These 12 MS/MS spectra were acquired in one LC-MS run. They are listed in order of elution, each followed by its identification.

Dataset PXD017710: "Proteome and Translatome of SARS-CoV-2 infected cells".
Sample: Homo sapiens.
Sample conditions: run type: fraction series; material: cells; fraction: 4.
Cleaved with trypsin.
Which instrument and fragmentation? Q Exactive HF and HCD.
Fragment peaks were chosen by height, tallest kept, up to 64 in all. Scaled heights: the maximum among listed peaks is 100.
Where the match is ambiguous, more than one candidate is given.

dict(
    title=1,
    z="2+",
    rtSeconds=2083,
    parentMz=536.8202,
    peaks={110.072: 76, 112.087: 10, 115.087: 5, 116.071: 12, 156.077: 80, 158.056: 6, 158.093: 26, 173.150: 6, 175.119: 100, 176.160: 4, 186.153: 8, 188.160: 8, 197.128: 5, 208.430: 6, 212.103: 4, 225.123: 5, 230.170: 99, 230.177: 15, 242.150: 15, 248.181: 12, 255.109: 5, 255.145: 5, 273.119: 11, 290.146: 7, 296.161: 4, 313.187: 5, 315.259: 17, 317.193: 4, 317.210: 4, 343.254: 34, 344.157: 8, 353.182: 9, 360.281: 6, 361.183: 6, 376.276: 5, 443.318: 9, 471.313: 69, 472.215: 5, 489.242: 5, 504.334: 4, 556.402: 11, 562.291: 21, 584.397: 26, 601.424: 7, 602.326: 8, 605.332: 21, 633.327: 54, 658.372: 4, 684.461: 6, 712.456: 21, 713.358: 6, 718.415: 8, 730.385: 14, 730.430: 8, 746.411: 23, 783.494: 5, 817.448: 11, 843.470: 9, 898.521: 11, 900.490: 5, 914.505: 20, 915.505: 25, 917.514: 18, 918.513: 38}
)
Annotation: imm R-NH3 (112.087), y1-NH3 (158.093), y1 (175.119), whole tag (230.170), y2-NH3 (273.119), y2 (290.146), LQA internal (313.187), a1 (315.259), b1 (343.254), y3-NH3 (344.157), y3 (361.183), a2 (443.318), b2 (471.313), y4-NH3 (472.215), y4 (489.242), a3 (556.402), b3 (584.397), y5 (602.326), a4 (684.461), b4 (712.456), y6-NH3 (713.358), y6 (730.385), b5 (783.494), b6 (898.521)
Ranking:
1. [TMT6plex]-LQLQADR (prob. 99%)

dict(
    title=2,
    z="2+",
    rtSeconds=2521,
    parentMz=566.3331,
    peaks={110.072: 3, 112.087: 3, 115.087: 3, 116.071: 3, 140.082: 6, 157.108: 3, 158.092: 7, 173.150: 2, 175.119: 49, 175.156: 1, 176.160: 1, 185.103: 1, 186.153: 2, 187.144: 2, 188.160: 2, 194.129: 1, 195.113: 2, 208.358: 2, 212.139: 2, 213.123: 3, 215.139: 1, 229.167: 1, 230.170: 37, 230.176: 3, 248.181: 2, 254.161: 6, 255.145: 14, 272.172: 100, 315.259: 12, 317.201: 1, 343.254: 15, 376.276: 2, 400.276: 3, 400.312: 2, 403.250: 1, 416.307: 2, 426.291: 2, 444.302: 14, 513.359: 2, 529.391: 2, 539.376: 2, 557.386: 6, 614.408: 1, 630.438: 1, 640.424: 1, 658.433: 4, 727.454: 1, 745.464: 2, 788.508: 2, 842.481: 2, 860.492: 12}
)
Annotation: imm R-NH3 (112.087), y1-H2O (157.108), y1-NH3 (158.092), y1 (175.119), TL-CO internal (187.144), TL internal (215.139), whole tag (230.170), y2-H2O (254.161), y2-NH3 (255.145), y2 (272.172), a1 (315.259), b1 (343.254), a2 (416.307), b2-H2O (426.291), b2 (444.302), a3 (529.391), b3-H2O (539.376), b3 (557.386), a4 (630.438), b4-H2O (640.424), b4 (658.433), b5-H2O (727.454), b5 (745.464), b6-H2O (842.481), b6 (860.492)
Ranking:
1. [TMT6plex]-ITLTSDPR (prob. 99%)

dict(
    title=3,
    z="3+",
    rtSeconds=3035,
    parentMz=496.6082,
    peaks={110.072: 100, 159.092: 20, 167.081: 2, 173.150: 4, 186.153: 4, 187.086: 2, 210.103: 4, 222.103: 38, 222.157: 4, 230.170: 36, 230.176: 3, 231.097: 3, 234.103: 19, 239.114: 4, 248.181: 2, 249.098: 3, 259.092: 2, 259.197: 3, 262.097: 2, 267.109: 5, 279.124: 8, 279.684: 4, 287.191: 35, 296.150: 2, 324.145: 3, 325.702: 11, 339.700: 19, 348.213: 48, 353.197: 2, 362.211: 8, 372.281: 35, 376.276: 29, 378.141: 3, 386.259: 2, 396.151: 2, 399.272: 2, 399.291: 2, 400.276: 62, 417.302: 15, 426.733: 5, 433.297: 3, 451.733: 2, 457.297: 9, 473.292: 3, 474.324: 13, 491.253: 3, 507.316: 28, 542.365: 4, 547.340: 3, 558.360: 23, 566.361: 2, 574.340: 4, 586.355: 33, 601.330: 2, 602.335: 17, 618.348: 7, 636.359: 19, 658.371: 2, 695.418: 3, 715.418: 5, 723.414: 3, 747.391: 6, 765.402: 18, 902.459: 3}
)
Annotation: imm H (110.072), imm W (159.092), whole tag (230.170), EE-CO internal (231.097), HE-CO internal (239.114), HE-H2O internal (249.098), EE internal (259.092), a1 (259.197), HE internal (267.109), b1 (287.191), WH-CO internal (296.150), WH internal (324.145), b4++ (362.211), a2 (372.281), y1 (376.276), HEE-H2O internal (378.141), HEE internal (396.151), b2 (400.276), b5++ (426.733), y5++ (451.733), b6++ (491.253), y2 (507.316), a3 (558.360), b3 (586.355), y3-H2O (618.348), y3 (636.359), a4 (695.418), b4 (723.414), y4-H2O (747.391), y4 (765.402), y5 (902.459)
Ranking:
1. [TMT6plex]-GLWHEEMK[TMT6plex] (prob. 99%)
Probable second peptide in the scan: [TMT6plex]-GVSEIVQNGK[TMT6plex], 3+, precursor 496.96. Ions: b2 (386.259), y2 (433.297), b3 (473.292), y3 (547.340), b4 (602.335), b5 (715.418)

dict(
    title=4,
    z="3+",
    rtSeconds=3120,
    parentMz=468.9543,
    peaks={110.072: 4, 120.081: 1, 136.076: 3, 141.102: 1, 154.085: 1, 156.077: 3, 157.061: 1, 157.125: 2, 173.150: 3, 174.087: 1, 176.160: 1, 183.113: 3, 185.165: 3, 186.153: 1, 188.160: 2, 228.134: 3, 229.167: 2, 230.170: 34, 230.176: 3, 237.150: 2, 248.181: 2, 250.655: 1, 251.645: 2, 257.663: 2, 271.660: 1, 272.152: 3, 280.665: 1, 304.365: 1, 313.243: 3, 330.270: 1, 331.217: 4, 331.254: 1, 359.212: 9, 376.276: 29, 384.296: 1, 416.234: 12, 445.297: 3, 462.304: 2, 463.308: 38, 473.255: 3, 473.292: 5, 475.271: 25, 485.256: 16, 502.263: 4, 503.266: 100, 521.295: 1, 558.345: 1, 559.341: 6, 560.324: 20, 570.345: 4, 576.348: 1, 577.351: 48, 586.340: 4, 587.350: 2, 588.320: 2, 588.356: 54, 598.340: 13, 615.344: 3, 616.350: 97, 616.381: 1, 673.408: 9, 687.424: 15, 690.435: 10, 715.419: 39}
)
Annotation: IN internal (228.134), whole tag (230.170), y3-NH3++ (280.665), a1 (331.217), b1 (359.212), y1 (376.276), b2 (416.234), y2-H2O (445.297), y2 (463.308), a3 (475.271), b3-H2O (485.256), b3 (503.266), y3-H2O (559.341), y3-NH3 (560.324), y3 (577.351), a4 (588.356), b4-H2O (598.340), b4 (616.350), y4-NH3 (673.408), a5 (687.424), y4 (690.435), b5 (715.419)
Ranking:
1. [TMT6plex]-EGSLVINSK[TMT6plex] (prob. 99%)

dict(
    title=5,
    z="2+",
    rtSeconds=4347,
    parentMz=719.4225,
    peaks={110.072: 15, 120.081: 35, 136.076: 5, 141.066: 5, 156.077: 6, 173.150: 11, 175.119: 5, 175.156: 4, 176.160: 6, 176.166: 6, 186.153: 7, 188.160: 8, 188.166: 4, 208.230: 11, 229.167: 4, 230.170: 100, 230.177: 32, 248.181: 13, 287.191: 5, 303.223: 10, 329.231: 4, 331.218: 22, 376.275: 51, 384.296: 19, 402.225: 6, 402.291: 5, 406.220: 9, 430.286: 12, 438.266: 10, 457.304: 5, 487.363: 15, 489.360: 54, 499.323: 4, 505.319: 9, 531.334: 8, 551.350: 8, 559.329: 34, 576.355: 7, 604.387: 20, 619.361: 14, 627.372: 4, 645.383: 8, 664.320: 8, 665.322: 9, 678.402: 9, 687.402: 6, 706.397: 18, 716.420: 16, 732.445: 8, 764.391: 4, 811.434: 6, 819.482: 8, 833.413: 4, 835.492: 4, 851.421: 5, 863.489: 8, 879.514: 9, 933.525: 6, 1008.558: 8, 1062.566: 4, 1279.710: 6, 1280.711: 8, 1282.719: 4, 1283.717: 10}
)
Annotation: imm F (120.081), whole tag (230.170), a1 (303.223), b1 (331.218), y1 (376.275), a2 (402.291), b2 (430.286), y2 (505.319), a3 (531.334), b3 (559.329), y3 (619.361), a4 (678.402), b4 (706.397), y4 (732.445), b5 (819.482), y5 (879.514), b6 (933.525), y6 (1008.558), b7 (1062.566)
Ranking:
1. [TMT6plex]-TVEFLNEK[TMT6plex] (prob. 99%)

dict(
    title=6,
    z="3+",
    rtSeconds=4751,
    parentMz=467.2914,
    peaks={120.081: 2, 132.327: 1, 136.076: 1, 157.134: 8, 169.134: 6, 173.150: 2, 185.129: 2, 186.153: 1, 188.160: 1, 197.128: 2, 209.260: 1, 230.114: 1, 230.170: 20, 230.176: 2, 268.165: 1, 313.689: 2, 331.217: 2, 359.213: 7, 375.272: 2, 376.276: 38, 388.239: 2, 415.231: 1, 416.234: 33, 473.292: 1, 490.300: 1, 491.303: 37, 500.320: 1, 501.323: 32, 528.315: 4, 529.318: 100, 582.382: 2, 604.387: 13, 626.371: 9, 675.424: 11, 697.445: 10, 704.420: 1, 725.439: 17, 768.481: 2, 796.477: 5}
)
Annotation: AL-CO internal (157.134), PV-CO internal (169.134), AL internal (185.129), PV internal (197.128), whole tag (230.170), GLP internal (268.165), a1 (331.217), b1 (359.213), y1 (376.276), a2 (388.239), b2 (416.234), y2-H2O (473.292), y2 (491.303), a3 (501.323), b3 (529.318), y3 (604.387), b4 (626.371), y4 (675.424), a5 (697.445), b5 (725.439), a6 (768.481), b6 (796.477)
Ranking:
1. [TMT6plex]-EGLPVALDK[TMT6plex] (prob. 99%)

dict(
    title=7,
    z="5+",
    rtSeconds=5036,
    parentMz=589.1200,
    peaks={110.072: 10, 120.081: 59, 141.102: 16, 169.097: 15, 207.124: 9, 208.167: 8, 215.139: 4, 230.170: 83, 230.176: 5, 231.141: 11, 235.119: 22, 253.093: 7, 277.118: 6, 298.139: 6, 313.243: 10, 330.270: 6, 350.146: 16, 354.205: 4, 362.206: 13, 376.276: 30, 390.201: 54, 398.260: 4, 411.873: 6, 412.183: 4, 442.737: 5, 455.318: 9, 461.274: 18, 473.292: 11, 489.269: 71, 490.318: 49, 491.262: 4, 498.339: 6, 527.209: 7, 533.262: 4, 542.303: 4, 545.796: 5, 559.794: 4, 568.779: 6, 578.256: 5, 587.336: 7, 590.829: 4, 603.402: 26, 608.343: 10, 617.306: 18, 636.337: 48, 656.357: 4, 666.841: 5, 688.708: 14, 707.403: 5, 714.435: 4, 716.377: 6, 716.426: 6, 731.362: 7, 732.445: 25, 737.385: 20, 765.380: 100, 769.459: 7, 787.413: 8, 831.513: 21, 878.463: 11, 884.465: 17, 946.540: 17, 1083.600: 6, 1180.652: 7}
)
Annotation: imm H (110.072), imm F (120.081), PA-CO internal (141.102), PA internal (169.097), PH-CO internal (207.124), whole tag (230.170), PH internal (235.119), HD internal (253.093), FE internal (277.118), PAE internal (298.139), PHD internal (350.146), a1 (362.206), y1 (376.276), b1 (390.201), PAEN internal (412.183), K[TMT6plex]P internal (455.318), a2 (461.274), y2-NH3 (473.292), b2 (489.269), y2 (490.318), PAEND internal (527.209), y7++ (542.303), PHDVE internal (578.256), NDK[TMT6plex] internal (587.336), y8++ (590.829), y3 (603.402), a3 (608.343), b3 (636.337), y13+++ (656.357), y14+++ (688.708), DK[TMT6plex]PH internal (707.403), y4-H2O (714.435), ENDK[TMT6plex] internal (716.377), y4 (732.445), b15+++ (737.385), b4 (765.380), y9++ (769.459), y5 (831.513), b5 (878.463), PAENDK[TMT6plex] internal (884.465), y6 (946.540), y7 (1083.600), y8 (1180.652)
Ranking:
1. [TMT6plex]-C[Carbamidomethyl]VFELPAENDK[TMT6plex]PHDVEINK[TMT6plex] (prob. 99%)

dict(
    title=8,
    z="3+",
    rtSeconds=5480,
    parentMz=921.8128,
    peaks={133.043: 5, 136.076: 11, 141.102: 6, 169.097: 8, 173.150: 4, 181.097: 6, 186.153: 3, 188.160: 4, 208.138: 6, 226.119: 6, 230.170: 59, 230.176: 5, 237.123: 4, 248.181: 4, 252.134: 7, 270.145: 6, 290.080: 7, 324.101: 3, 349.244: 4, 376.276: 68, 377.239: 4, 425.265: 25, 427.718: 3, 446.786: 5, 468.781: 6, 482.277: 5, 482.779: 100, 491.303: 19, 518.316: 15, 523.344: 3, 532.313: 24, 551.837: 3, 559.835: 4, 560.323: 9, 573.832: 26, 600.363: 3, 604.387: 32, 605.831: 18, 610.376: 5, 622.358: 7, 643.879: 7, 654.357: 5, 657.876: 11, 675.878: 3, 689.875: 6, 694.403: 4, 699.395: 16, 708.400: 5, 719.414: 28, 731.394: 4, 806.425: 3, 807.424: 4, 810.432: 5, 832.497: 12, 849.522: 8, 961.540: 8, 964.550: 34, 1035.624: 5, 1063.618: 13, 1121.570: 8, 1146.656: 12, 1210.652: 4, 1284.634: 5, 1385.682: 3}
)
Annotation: imm C(cam) (133.043), imm Y (136.076), PA-CO internal (141.102), PA internal (169.097), whole tag (230.170), PAT-H2O internal (252.134), PAT internal (270.145), C[Carbamidomethyl]E internal (290.080), YC[Carbamidomethyl] internal (324.101), a1 (349.244), y1 (376.276), b1 (377.239), b3++ (425.265), b4++ (482.779), y2 (491.303), b5++ (532.313), y3 (604.387), b6++ (605.831), b7++ (654.357), b8++ (689.875), y4 (719.414), b9-H2O++ (731.394), y5 (832.497), b3 (849.522), y6 (961.540), b4 (964.550), a5 (1035.624), b5 (1063.618), y7 (1121.570), b6-CH4SO (1146.656), b6 (1210.652), y8 (1284.634), y9 (1385.682)
Ranking:
1. [TMT6plex]-FK[TMT6plex]DDVM[Oxidation]PATYC[Carbamidomethyl]EIDLDK[TMT6plex] (prob. 99%)

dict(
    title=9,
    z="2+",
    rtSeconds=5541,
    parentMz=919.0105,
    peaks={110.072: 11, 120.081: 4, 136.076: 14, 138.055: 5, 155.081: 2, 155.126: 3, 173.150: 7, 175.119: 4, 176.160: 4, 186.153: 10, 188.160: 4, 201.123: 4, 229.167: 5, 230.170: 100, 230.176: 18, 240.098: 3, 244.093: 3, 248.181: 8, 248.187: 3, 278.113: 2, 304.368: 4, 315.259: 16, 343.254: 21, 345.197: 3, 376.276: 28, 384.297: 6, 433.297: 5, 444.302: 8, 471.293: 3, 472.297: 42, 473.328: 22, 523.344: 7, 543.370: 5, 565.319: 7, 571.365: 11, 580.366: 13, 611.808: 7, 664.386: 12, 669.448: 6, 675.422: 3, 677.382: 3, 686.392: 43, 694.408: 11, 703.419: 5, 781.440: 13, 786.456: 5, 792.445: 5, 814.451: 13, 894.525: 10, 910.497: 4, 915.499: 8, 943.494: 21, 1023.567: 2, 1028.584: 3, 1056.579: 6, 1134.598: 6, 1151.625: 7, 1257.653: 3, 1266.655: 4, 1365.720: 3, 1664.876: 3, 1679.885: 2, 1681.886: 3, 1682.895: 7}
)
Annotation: imm F (120.081), LS internal (201.123), whole tag (230.170), DQ internal (244.093), a1 (315.259), b1 (343.254), y1 (376.276), a2 (444.302), b2 (472.297), y2 (523.344), a3 (543.370), b3 (571.365), y3 (580.366), y4-NH3 (677.382), b4 (686.392), y4 (694.408), y5 (781.440), a5 (786.456), b5 (814.451), y6 (894.525), prec-NH3++ (910.497), a6 (915.499), b6 (943.494), y7 (1023.567), a7 (1028.584), b7 (1056.579), y8-NH3 (1134.598), y8 (1151.625), b9 (1257.653), y9 (1266.655), y10 (1365.720)
Ranking:
1. [TMT6plex]-LEVDQELSNGFK[TMT6plex] (prob. 99%)

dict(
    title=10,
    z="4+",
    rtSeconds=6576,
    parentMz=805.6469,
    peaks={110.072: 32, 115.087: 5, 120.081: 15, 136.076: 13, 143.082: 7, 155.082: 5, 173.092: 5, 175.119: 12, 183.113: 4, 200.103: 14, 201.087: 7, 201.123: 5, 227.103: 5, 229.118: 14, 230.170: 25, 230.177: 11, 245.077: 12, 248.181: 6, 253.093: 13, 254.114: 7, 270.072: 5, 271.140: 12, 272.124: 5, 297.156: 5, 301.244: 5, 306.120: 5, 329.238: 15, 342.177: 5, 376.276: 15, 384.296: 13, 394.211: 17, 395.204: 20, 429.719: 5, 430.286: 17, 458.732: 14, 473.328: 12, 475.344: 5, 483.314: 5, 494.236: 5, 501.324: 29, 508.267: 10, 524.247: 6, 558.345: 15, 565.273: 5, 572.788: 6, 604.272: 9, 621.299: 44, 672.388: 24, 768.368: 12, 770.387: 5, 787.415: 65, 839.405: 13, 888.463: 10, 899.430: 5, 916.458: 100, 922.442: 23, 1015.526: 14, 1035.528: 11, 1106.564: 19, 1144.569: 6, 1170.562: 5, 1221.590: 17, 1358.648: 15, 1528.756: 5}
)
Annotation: imm H (110.072), AA-CO internal (115.087), imm F (120.081), imm Y (136.076), AA internal (143.082), TA-H2O internal (155.082), TA internal (173.092), y1 (175.119), AQ internal (200.103), EA internal (201.087), EV-CO internal (201.123), PE internal (227.103), EV internal (229.118), whole tag (230.170), DE internal (245.077), HD internal (253.093), y4-NH3++ (254.114), AAQ internal (271.140), EAA internal (272.124), a1 (301.244), b1 (329.238), AAAQ internal (342.177), y3 (395.204), b2 (430.286), a3 (473.328), b3-H2O (483.314), b3 (501.324), y4 (524.247), b4 (558.345), y5-NH3 (604.272), y5 (621.299), b5 (672.388), y6 (768.368), b6-NH3 (770.387), b6 (787.415), y7 (839.405), a7 (888.463), b7-NH3 (899.430), b7 (916.458), y8-CH4SO (922.442), b8 (1015.526), y9-CH4SO (1035.528), y10-CH4SO (1106.564), b9 (1144.569), y10 (1170.562), y11-CH4SO (1221.590), y12-CH4SO (1358.648), y14-CH4SO (1528.756)
Ranking:
1. [TMT6plex]-VTAGNDEVEAAAQAAGIHDAIM[Oxidation]AFPEGYR (prob. 99%)

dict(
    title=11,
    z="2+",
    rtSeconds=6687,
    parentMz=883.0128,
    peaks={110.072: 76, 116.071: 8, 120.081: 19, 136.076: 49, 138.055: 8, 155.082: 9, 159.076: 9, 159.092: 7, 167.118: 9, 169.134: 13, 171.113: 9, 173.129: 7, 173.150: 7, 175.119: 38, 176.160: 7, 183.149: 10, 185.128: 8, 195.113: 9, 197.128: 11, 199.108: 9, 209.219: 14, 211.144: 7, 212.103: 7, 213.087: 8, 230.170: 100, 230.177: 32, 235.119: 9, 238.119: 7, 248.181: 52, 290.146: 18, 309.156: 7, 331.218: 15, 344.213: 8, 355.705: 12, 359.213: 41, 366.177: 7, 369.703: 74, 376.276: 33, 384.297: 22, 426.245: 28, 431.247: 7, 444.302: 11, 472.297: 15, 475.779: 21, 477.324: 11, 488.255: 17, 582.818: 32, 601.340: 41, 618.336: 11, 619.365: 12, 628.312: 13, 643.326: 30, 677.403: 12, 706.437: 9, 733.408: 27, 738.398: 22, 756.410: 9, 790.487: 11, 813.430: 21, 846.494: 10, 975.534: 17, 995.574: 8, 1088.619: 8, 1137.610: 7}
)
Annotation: imm F (120.081), whole tag (230.170), a1 (331.218), b1 (359.213), y1 (376.276), a2 (444.302), b2 (472.297), y2 (477.324), b3 (619.365), y4 (677.403), b4 (733.408), y5 (790.487), b5 (846.494), b6 (975.534), b7 (1088.619)
Ranking:
1. [TMT6plex]-EIFNLELAETK[TMT6plex] (prob. 99%)

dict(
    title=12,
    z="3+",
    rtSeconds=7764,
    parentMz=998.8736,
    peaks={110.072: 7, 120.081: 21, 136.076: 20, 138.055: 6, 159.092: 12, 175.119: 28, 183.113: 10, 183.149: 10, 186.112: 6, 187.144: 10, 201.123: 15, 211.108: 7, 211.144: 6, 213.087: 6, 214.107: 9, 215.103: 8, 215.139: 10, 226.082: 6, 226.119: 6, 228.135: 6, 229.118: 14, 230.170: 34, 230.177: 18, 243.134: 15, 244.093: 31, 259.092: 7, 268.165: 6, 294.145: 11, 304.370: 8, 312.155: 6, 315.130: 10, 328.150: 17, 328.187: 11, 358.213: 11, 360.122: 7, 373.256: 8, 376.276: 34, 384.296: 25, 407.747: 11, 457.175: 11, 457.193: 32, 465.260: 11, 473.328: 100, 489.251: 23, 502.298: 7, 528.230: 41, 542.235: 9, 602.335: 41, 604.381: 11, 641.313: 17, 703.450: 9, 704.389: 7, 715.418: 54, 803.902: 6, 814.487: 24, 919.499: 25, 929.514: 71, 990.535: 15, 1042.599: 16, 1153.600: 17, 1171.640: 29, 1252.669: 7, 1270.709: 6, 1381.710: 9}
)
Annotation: imm F (120.081), imm Y (136.076), y1 (175.119), whole tag (230.170), IVD internal (328.187), y3 (373.256), b3 (489.251), y4 (502.298), b4 (602.335), b5 (715.418), y14-NH3++ (803.902), b6 (814.487), y8 (919.499), b7 (929.514), y9 (990.535), b8 (1042.599), y10 (1153.600), b9 (1171.640), y11 (1252.669), b10 (1270.709), y12 (1381.710)
Ranking:
1. [TMT6plex]-GSDIIVDLEVTLEEVYAGNFVEVVR (prob. 99%)